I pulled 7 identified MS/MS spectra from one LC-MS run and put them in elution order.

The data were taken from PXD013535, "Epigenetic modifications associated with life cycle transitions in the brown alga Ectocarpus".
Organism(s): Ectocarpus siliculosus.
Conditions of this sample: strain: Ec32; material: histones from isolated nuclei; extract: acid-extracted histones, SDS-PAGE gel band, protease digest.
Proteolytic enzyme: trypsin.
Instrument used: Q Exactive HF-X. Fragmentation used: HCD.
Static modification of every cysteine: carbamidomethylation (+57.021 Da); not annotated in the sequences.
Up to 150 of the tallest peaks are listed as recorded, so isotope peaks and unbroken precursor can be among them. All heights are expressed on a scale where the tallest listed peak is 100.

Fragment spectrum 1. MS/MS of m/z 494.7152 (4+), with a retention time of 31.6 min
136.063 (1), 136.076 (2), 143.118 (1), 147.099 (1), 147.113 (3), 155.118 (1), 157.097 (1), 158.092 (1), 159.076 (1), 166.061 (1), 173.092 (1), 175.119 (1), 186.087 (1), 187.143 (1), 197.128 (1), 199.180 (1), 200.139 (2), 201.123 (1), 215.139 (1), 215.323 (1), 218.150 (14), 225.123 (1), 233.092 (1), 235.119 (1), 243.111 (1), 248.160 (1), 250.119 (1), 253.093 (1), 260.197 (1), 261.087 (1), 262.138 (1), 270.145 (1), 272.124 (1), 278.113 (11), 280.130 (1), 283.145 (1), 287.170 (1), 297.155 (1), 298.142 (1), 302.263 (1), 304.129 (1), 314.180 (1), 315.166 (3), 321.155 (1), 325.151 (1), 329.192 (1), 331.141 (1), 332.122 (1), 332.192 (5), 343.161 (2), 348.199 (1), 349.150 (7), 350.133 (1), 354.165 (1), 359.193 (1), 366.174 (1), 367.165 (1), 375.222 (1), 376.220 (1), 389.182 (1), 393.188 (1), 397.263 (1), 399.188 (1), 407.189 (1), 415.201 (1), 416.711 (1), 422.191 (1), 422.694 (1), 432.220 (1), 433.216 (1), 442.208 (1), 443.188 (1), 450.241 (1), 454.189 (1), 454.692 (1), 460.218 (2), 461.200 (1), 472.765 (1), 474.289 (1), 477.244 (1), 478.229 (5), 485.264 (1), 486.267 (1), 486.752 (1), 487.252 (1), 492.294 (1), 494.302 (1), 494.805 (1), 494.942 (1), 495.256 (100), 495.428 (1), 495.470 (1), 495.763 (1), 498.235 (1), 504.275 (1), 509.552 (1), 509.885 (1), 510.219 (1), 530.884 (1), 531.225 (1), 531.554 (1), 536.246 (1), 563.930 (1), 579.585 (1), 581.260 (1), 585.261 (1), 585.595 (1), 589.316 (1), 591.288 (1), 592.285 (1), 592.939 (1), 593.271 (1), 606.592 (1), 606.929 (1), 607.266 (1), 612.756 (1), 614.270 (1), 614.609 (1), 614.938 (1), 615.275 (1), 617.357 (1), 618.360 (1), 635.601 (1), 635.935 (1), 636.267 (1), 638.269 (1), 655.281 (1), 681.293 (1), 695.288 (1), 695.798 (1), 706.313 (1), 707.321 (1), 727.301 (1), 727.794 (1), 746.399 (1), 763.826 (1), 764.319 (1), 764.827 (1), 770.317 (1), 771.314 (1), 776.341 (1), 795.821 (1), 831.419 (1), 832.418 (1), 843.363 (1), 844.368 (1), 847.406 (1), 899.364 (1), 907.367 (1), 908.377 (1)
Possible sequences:
1. ASGGLHNDM[+15.9949]AVHDFDM[+15.9949]AR | 90%
Calculated mass: 1974.8312 Da; Matched intensity: 4%
Labelled peaks: 175.119 y1+, 393.188 y3+, 655.281 y5+, 770.317 y6+, 907.367 y7+, 454.189 y7++, 612.756 y10++, 727.301 y12++, 795.821 y13++, 530.884 y13+++, 606.592 y16+++, 635.601 y17+++, 159.076 b2+, 262.138 b6++, 899.364 b9+, 158.092 y1-NH3+, 329.192 y3-CH4SO+, 591.288 y5-CH4SO+, 706.313 y6-CH4SO+, 422.191 y7-CH4SO++, 695.288 y12-CH4SO++, 763.826 y13-CH4SO++, 843.363 y14-H2O++, 422.694 y7-CH4SO++ isotope, 454.692 y7++ isotope, 606.929 y16+++ isotope, 607.266 y16+++ 2nd isotope, 635.935 y17+++ isotope, 636.267 y17+++ 2nd isotope, 707.321 y6-CH4SO+ isotope, 771.314 y6+ isotope, 908.377 y7+ isotope

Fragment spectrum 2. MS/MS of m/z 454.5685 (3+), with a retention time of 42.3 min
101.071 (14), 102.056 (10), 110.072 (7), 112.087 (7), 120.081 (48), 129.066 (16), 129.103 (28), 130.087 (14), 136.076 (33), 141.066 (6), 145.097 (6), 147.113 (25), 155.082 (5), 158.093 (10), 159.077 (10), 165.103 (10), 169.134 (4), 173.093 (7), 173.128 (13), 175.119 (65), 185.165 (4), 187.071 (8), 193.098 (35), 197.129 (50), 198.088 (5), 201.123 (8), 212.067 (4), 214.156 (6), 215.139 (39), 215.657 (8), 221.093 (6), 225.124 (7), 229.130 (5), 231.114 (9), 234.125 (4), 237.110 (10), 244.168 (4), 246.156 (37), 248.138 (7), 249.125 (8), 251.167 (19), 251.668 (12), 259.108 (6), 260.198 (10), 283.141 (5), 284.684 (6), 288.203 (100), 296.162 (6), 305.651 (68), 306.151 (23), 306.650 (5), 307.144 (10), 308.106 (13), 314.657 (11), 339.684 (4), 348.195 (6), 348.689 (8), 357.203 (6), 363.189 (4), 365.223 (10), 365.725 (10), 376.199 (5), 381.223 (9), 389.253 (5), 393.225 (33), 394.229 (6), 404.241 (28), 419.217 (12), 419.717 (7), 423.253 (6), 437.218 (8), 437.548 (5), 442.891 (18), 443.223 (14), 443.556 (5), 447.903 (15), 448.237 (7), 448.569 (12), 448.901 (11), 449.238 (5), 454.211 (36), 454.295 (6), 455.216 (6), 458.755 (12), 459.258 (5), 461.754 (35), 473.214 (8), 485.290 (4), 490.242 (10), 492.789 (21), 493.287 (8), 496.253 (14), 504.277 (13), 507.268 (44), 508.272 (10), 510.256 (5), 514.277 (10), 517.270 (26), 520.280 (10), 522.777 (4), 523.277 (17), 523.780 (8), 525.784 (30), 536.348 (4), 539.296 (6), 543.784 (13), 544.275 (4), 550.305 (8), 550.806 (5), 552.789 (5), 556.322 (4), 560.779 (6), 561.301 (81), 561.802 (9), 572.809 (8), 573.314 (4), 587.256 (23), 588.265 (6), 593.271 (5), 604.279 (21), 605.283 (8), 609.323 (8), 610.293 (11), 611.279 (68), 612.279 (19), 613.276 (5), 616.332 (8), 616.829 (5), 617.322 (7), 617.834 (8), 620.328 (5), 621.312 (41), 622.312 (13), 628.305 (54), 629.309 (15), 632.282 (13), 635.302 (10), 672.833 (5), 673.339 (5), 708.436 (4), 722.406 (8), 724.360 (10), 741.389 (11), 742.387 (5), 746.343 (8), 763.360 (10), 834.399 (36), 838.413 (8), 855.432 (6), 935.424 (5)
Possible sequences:
1. QLRDDINNFAR | 99%
Calculated mass: 1360.6848 Da; Matched intensity: 37%
Labelled peaks: 175.119 y1+, 246.156 y2+, 393.225 y3+, 507.268 y4+, 621.312 y5+, 560.779 y9++, 617.322 y10++, 628.305 b5+, 314.657 b5++, 741.389 b6+, 855.432 b7+, 158.093 y1-NH3+, 229.130 y2-NH3+, 376.199 y3-NH3+, 490.242 y4-NH3+, 604.279 y5-NH3+, 225.124 b2-NH3+, 381.223 b3-NH3+, 496.253 b4-NH3+, 248.138 b4-H2O++, 610.293 b5-H2O+, 611.279 b5-NH3+, 305.651 b5-H2O++, 724.360 b6-NH3+, 838.413 b7-NH3+, 419.217 b7-H2O++, 101.071 a1+, 214.156 a2+, 448.569 precursor-H2O+++, 112.087 R-NH3 immonium, 120.081 F immonium, 306.151 b5-H2O++ isotope, 306.650 b5-H2O++ 2nd isotope, 394.229 y3+ isotope, 419.717 b7-H2O++ isotope, 448.901 precursor-H2O+++ isotope, 449.238 precursor-H2O+++ 2nd isotope, 508.272 y4+ isotope, 605.283 y5-NH3+ isotope, 612.279 b5-NH3+ isotope, 622.312 y5+ isotope, 629.309 b5+ isotope, 742.387 b6+ isotope

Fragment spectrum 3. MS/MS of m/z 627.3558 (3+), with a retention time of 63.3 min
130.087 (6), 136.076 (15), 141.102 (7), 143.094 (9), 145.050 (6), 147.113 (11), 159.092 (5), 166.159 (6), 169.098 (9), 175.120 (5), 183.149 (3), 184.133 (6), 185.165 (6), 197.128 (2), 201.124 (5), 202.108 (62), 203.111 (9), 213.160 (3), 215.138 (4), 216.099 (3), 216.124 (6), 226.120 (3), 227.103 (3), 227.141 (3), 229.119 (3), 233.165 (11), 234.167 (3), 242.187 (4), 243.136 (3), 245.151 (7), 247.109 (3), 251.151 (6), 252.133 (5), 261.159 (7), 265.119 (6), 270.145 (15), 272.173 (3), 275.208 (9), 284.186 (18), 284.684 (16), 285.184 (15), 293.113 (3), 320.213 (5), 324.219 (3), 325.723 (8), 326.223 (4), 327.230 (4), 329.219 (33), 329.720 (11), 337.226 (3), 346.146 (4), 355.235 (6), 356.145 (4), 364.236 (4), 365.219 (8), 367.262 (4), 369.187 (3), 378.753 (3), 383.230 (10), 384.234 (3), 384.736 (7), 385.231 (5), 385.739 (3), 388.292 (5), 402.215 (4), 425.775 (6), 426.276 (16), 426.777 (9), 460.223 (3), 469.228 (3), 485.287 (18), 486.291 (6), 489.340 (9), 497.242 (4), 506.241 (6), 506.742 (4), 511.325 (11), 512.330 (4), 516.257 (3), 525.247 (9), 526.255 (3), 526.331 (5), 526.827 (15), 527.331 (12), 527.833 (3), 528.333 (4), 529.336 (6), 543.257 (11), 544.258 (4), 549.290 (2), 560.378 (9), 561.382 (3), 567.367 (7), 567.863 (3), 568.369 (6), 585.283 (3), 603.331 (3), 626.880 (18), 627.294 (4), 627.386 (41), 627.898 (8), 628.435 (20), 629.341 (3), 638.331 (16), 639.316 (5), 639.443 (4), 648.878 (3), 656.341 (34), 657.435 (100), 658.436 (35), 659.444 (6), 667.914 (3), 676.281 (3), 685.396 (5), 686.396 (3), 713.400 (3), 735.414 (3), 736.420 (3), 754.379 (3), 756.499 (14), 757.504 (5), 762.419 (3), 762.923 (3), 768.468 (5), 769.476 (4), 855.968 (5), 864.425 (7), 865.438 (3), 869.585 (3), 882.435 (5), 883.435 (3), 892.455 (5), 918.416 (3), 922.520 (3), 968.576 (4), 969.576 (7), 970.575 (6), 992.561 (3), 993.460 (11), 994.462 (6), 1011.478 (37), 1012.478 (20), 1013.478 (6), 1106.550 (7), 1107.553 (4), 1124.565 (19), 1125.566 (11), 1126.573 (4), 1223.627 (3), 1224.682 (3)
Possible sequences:
1. EYLHLPEEIVPATLKK | 99%
Calculated mass: 1879.0455 Da; Matched intensity: 51%
Labelled peaks: 147.113 y1+, 275.208 y2+, 388.292 y3+, 489.340 y4+, 560.378 y5+, 657.435 y6+, 329.219 y6++, 756.499 y7+, 378.753 y7++, 869.585 y8+, 293.113 b2+, 543.257 b4+, 656.341 b5+, 882.435 b7+, 1011.478 b8+, 506.241 b8++, 1124.565 b9+, 1223.627 b10+, 130.087 y1-NH3+, 320.213 y6-H2O++, 525.247 b4-H2O+, 638.331 b5-H2O+, 864.425 b7-H2O+, 993.460 b8-H2O+, 497.242 b8-H2O++, 1106.550 b9-H2O+, 265.119 a2+, 141.102 internal-PA-CO, 169.098 internal-PA, 185.165 internal-IV-CO, 197.128 internal-VP, 213.160 internal-IV, 215.138 internal-TL, 227.103 internal-PE, 242.187 internal-LK, 243.136 internal-EI, 251.151 internal-LH, 252.133 internal-PAT-H2O, 270.145 internal-PAT, 356.145 internal-PEE, 364.236 internal-LHL, 383.230 internal-PATL, 469.228 internal-LPEE, 511.325 internal-PATLK, 136.076 Y immonium, 329.720 y6++ isotope, 384.234 internal-PATL isotope, 506.742 b8++ isotope, 512.330 internal-PATLK isotope, 526.255 b4-H2O+ isotope, 544.258 b4+ isotope, 561.382 y5+ isotope, 658.436 y6+ isotope, 659.444 y6+ 2nd isotope, 757.504 y7+ isotope, 883.435 b7+ isotope, 994.462 b8-H2O+ isotope, 1012.478 b8+ isotope, 1013.478 b8+ 2nd isotope, 1107.553 b9-H2O+ isotope, 1125.566 b9+ isotope, 1126.573 b9+ 2nd isotope

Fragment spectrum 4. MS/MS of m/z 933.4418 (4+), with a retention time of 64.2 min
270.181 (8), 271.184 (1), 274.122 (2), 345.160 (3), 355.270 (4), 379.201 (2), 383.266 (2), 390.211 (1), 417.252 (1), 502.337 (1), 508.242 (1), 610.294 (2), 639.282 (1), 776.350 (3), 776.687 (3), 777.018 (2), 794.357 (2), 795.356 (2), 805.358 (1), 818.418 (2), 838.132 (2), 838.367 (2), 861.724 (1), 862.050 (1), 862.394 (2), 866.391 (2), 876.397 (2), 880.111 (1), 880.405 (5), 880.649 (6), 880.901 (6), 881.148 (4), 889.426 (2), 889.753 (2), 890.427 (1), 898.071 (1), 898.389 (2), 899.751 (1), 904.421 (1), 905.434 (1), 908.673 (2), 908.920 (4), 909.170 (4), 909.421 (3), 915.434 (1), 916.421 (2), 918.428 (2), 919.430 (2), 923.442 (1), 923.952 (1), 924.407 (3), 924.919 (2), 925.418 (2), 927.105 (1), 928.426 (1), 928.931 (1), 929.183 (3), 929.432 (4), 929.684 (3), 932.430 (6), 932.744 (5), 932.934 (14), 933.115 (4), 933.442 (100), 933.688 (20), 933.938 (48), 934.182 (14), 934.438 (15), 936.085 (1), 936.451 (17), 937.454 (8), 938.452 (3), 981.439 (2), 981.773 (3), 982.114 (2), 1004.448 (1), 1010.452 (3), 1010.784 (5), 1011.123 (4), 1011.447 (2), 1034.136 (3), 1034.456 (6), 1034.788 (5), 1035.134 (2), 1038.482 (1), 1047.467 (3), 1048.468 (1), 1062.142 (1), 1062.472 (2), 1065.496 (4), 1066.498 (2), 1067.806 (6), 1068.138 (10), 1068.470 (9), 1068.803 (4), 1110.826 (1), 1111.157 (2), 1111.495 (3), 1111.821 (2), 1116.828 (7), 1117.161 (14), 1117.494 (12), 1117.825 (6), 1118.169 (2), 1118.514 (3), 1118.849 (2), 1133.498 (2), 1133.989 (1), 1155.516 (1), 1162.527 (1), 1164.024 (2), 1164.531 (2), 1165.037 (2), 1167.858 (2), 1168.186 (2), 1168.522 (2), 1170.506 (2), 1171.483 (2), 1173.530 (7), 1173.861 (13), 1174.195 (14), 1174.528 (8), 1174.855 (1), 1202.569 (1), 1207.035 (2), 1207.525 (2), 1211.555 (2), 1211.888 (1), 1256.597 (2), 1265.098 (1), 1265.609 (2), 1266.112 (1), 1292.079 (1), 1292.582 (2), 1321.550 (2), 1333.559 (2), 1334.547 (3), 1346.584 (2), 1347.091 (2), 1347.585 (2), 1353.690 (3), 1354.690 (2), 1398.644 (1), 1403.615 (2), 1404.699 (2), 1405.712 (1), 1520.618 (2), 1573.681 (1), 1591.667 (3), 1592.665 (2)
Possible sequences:
1. VLGLFTASHLSYDHDRLSEGENSHEPSIMEMTK | 99%
Calculated mass: 3729.7403 Da; Matched intensity: 72%
Labelled peaks: 379.201 y3+, 508.242 y4+, 639.282 y5+, 936.451 y8+, 1065.496 y9+, 1202.569 y10+, 1403.615 y12+, 795.356 y14++, 1164.024 y20++, 776.350 y20+++, 1346.584 y23++, 898.071 y23+++, 981.439 y25+++, 1010.452 y26+++, 1034.136 y27+++, 1067.806 y28+++, 1116.828 y29+++, 1173.530 y31+++, 880.405 y31++++, 908.673 y32++++, 270.181 b3+, 383.266 b4+, 1404.699 b13+, 1265.098 b23++, 889.426 b24+++, 918.428 y8-H2O+, 1047.467 y9-H2O+, 355.270 a4+, 929.183 precursor-NH3++++, 933.442 precursor++++, 271.184 b3+ isotope, 776.687 y20+++ isotope, 777.018 y20+++ 2nd isotope, 880.649 y31++++ isotope, 880.901 y31++++ 2nd isotope, 881.148 y31++++ 3rd isotope, 889.753 b24+++ isotope, 908.920 y32++++ isotope, 909.170 y32++++ 2nd isotope, 909.421 y32++++ 3rd isotope, 919.430 y8-H2O+ isotope, 929.432 precursor-NH3++++ isotope, 929.684 precursor-NH3++++ 2nd isotope, 933.688 precursor++++ isotope, 933.938 precursor++++ 2nd isotope, 934.182 precursor++++ 3rd isotope, 937.454 y8+ isotope, 938.452 y8+ 2nd isotope, 981.773 y25+++ isotope, 982.114 y25+++ 2nd isotope, 1010.784 y26+++ isotope, 1011.123 y26+++ 2nd isotope, 1048.468 y9-H2O+ isotope, 1066.498 y9+ isotope, 1068.138 y28+++ isotope, 1068.470 y28+++ 2nd isotope, 1068.803 y28+++ 3rd isotope, 1117.161 y29+++ isotope, 1117.494 y29+++ 2nd isotope, 1117.825 y29+++ 3rd isotope, 1164.531 y20++ isotope, 1165.037 y20++ 2nd isotope, 1173.861 y31+++ isotope, 1174.195 y31+++ 2nd isotope, 1174.528 y31+++ 3rd isotope, 1265.609 b23++ isotope, 1266.112 b23++ 2nd isotope, 1347.091 y23++ isotope, 1347.585 y23++ 2nd isotope, 1405.712 b13+ isotope

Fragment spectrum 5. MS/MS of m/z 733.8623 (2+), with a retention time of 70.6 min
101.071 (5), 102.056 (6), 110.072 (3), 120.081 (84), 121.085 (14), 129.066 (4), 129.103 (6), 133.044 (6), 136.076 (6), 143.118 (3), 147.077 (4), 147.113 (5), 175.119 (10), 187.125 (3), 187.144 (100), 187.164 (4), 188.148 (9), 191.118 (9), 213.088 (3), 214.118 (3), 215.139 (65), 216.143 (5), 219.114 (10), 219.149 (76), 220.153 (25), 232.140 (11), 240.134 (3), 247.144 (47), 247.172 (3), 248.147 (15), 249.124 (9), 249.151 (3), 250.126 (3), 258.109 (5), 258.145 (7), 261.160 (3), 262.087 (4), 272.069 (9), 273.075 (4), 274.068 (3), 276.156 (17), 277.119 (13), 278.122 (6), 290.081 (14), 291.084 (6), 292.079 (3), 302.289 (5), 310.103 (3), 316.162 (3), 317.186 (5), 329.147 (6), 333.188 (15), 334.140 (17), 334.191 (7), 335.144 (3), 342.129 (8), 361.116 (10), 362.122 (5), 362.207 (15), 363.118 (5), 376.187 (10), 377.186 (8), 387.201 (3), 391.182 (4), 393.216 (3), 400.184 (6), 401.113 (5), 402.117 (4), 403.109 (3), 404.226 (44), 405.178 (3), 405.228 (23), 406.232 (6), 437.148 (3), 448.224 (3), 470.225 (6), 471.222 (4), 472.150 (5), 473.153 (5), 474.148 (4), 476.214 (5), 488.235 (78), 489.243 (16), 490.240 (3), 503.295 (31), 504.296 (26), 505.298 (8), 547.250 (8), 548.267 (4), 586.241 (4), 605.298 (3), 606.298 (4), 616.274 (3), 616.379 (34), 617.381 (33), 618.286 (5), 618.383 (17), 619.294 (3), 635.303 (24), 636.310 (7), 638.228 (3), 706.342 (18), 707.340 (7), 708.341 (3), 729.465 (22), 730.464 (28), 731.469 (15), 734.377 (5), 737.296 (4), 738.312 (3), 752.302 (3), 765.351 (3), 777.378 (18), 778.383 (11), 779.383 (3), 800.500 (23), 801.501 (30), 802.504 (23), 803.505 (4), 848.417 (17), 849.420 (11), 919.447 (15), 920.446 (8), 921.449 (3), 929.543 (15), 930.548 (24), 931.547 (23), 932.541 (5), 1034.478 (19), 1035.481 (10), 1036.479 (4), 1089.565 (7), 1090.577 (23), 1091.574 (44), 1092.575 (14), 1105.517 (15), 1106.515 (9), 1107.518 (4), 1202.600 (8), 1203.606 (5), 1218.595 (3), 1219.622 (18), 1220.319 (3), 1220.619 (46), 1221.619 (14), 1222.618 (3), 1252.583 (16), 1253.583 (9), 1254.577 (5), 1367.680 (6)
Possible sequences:
1. TLFADAAAAFPDEK | 99%
Calculated mass: 1465.7089 Da; Matched intensity: 39%
Labelled peaks: 147.113 y1+, 276.156 y2+, 391.182 y3+, 488.235 y4+, 635.303 y5+, 706.342 y6+, 777.378 y7+, 848.417 y8+, 919.447 y9+, 1034.478 y10+, 1105.517 y11+, 1252.583 y12+, 215.139 b2+, 362.207 b3+, 548.267 b5+, 129.103 y1-H2O+, 258.145 y2-H2O+, 470.225 y4-H2O+, 187.144 a2+, 214.118 internal-AAA, 258.109 internal-ADA, 329.147 internal-ADAA, 334.140 internal-FAD, 342.129 internal-PDE, 387.201 internal-AAFP, 405.178 internal-FADA, 102.056 E immonium, 120.081 F immonium, 121.085 F immonium isotope, 188.148 a2+ isotope, 216.143 b2+ isotope, 335.144 internal-FAD isotope, 489.243 y4+ isotope, 636.310 y5+ isotope, 707.340 y6+ isotope, 708.341 y6+ 2nd isotope, 778.383 y7+ isotope, 779.383 y7+ 2nd isotope, 849.420 y8+ isotope, 920.446 y9+ isotope, 921.449 y9+ 2nd isotope, 1035.481 y10+ isotope, 1036.479 y10+ 2nd isotope, 1106.515 y11+ isotope, 1107.518 y11+ 2nd isotope, 1253.583 y12+ isotope, 1254.577 y12+ 2nd isotope
Looks chimeric with: VFECEALLVATGR (2+, m/z 732.88): 175.119 y1+, 232.140 y2+, 247.144 b2+, 333.188 y3+, 376.187 b3+, 404.226 y4+, 503.295 y5+, 616.379 y6+, 729.465 y7+, 800.500 y8+, 929.543 y9+, 1089.565 y10+

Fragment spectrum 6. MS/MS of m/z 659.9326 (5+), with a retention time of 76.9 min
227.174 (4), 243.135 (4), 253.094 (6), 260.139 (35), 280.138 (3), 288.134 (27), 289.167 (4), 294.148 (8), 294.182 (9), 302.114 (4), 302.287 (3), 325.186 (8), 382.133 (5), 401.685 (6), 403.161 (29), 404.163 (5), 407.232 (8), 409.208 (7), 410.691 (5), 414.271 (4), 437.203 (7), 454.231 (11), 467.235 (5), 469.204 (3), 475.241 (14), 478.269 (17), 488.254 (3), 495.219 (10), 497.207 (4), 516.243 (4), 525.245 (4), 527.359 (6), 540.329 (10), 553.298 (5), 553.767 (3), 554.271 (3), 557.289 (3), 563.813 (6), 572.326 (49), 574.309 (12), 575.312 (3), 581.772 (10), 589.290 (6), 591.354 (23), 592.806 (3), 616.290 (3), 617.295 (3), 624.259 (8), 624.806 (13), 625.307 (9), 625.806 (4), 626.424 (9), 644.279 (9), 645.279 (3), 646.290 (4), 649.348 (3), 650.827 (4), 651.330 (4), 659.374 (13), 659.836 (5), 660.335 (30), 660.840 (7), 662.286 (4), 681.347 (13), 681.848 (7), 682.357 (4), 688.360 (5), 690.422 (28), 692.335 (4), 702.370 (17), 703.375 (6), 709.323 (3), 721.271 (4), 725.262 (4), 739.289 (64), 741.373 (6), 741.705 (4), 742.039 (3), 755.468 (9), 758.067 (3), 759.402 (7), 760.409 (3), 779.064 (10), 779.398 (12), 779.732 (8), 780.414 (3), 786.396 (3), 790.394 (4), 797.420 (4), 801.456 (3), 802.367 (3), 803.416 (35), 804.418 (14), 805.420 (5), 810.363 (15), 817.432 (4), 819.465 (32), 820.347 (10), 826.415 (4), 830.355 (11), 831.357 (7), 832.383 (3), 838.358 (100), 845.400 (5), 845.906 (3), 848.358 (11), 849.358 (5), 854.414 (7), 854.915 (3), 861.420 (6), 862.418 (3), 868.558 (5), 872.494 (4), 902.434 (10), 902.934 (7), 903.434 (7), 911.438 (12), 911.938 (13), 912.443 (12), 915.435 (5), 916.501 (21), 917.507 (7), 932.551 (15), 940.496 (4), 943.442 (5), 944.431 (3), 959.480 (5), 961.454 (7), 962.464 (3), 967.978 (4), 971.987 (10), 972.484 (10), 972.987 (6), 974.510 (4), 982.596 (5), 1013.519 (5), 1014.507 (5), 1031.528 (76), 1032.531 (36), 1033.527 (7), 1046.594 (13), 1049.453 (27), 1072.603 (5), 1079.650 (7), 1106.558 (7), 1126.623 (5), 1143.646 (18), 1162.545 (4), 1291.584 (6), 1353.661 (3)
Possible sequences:
1. ENDRFWILAAHPEQNLLAAGHDSGM[+15.9949]IVFK | 99%
Calculated mass: 3294.6244 Da; Matched intensity: 22%
Labelled peaks: 294.182 y2+, 797.420 y7+, 553.767 y10++, 589.290 y11++, 624.806 y12++, 681.347 y13++, 971.987 y18++, 741.373 y21+++, 779.064 y22+++, 662.286 b5+, 848.358 b6+, 961.454 b7+, 1353.661 b11+, 790.394 b13++, 854.414 b14++, 911.438 b15++, 967.978 b16++, 557.289 y11-CH4SO++, 592.806 y12-CH4SO++, 616.290 y12-NH3++, 649.348 y13-CH4SO++, 786.396 y15-NH3++, 497.207 b4-H2O+, 644.279 b5-H2O+, 830.355 b6-H2O+, 943.442 b7-H2O+, 944.431 b7-NH3+, 845.400 b14-H2O++, 902.434 b15-H2O++, 280.138 internal-AAH, 469.204 internal-PEQN, 554.271 y10++ isotope, 625.307 y12++ isotope, 625.806 y12++ 2nd isotope, 645.279 b5-H2O+ isotope, 681.848 y13++ isotope, 741.705 y21+++ isotope, 742.039 y21+++ 2nd isotope, 779.398 y22+++ isotope, 779.732 y22+++ 2nd isotope, 831.357 b6-H2O+ isotope, 845.906 b14-H2O++ isotope, 849.358 b6+ isotope, 854.915 b14++ isotope, 902.934 b15-H2O++ isotope, 903.434 b15-H2O++ 2nd isotope, 911.938 b15++ isotope, 912.443 b15++ 2nd isotope, 962.464 b7+ isotope, 972.484 y18++ isotope, 972.987 y18++ 2nd isotope
Looks chimeric with: TWDLTQVWNR (2+, m/z 659.83): 288.134 b2+, 403.161 b3+, 475.241 y3+, 516.243 b4+, 574.309 y4+, 617.295 b5+, 702.370 y5+, 803.416 y6+, 916.501 y7+, 1031.528 y8+

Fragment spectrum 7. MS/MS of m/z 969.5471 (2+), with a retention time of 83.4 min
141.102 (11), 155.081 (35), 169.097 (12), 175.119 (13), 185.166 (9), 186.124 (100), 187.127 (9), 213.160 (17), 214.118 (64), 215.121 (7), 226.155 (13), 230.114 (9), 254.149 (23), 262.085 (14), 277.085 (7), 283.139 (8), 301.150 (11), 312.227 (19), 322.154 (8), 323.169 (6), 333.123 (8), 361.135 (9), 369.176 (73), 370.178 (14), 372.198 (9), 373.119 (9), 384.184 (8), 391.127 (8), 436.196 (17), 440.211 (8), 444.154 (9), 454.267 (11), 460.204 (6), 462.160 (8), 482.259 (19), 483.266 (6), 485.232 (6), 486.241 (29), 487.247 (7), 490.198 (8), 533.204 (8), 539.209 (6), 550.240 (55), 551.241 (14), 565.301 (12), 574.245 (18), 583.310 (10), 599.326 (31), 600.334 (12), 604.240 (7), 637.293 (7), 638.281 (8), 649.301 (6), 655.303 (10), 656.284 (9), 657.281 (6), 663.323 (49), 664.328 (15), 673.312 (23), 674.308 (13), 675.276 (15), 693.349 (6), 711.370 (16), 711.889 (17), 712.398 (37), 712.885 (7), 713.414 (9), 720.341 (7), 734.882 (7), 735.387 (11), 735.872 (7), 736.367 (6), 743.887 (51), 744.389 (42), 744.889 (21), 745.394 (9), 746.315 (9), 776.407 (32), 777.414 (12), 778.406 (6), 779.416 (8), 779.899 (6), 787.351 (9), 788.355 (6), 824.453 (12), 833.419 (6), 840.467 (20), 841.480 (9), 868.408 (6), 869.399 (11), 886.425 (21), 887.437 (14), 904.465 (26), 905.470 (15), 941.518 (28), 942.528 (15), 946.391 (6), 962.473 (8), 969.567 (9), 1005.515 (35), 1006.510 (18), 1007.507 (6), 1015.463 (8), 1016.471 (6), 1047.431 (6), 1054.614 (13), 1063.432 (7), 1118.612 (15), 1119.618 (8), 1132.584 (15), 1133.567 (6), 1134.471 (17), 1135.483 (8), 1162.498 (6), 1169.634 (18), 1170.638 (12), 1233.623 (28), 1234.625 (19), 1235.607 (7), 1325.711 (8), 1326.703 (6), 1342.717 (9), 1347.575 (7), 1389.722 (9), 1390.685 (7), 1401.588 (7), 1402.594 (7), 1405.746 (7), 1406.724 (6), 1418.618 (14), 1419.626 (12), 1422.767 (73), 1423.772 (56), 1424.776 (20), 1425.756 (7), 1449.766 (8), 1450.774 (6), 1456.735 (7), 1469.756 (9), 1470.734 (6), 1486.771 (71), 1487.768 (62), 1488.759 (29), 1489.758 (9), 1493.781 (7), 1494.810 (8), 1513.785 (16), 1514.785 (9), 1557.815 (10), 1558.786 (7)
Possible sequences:
1. LVVIGGGPIGLELAQAM[+15.9949]QR | 90%
Calculated mass: 1937.0768 Da; Matched intensity: 7%
Labelled peaks: 175.119 y1+, 649.301 y5+, 720.341 y6+, 833.419 y7+, 962.473 y8+, 1132.584 y10+, 1342.717 y12+, 1456.735 y14+, 1513.785 y15+, 213.160 b2+, 312.227 b3+, 1325.711 y12-NH3+, 185.166 a2+, 1326.703 y12-NH3+ isotope, 1514.785 y15+ isotope